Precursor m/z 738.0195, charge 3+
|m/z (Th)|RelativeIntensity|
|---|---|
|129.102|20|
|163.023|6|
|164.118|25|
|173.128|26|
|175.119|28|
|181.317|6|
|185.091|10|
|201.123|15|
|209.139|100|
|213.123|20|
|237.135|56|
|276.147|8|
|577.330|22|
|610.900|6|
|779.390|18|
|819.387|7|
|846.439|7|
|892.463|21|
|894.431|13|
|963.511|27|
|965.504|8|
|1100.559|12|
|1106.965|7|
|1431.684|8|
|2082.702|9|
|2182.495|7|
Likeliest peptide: HVTSPSTATDDHALSDTTSIR
Chance of being right: 0.90
Runners-up: none close
PTMs: none
Calculated monoisotopic mass: 2211.0404 Da
Mass error: -1.7 ppm
Backbone bonds with an ion: 7 of 20
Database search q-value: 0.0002
Annotation: y1 (175.119), y5 (577.330), y7 (779.390), y9 (963.511), y10 (1100.559), y17²⁺ (894.431), b2 (237.135), a2 (209.139), int(VT-CO) (173.128), int(SP) (185.091), int(VT) (201.123)

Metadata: Experimental condition: material: conidial surface peptides (trypsin shaving); medium: potato dextrose agar. The proteins had been digested by trypsin. The mass spectrometer was Q Exactive HF.